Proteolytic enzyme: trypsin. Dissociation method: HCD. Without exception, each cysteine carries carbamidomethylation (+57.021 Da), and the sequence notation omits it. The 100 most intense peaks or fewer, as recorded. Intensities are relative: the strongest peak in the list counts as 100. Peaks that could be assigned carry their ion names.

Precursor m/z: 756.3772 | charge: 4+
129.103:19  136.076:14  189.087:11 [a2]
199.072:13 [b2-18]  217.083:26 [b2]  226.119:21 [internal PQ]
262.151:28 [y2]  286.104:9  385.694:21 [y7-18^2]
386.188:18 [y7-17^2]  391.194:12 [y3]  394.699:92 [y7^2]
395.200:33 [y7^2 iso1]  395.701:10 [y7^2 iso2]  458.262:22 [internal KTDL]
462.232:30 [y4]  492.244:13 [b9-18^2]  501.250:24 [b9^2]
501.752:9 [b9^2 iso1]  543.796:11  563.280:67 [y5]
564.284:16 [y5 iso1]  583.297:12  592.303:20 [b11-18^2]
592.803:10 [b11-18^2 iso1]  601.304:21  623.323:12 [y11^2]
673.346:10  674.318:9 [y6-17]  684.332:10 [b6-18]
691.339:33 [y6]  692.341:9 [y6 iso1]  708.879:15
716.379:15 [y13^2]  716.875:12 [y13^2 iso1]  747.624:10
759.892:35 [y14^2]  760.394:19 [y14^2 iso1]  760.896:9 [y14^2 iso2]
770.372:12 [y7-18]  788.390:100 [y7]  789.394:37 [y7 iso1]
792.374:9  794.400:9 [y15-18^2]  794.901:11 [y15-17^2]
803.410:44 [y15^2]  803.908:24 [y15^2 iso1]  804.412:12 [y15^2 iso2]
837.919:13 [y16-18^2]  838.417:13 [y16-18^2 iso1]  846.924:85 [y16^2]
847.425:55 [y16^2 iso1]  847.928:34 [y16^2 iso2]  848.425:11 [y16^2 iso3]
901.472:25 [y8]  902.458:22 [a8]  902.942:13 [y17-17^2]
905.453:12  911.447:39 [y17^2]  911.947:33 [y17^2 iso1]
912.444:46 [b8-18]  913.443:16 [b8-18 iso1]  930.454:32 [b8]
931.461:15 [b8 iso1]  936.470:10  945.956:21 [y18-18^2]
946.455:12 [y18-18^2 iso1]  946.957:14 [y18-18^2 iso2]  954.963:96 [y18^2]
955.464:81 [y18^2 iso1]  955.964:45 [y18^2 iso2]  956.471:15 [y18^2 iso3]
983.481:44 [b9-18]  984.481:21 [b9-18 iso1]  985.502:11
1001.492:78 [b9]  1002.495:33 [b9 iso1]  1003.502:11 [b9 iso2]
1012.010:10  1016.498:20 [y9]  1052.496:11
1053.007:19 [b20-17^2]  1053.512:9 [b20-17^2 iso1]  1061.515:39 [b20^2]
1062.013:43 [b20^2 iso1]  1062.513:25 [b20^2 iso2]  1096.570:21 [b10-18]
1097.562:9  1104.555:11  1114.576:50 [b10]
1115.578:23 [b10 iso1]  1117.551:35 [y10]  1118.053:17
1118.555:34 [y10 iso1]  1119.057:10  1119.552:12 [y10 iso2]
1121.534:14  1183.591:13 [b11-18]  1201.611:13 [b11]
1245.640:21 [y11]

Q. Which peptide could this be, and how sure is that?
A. ESLDRTLDALSESSSSVKTDLPQTAESR (99%)

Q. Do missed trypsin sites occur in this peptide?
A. The chain stayed uncut after R5 and K18, which makes 2.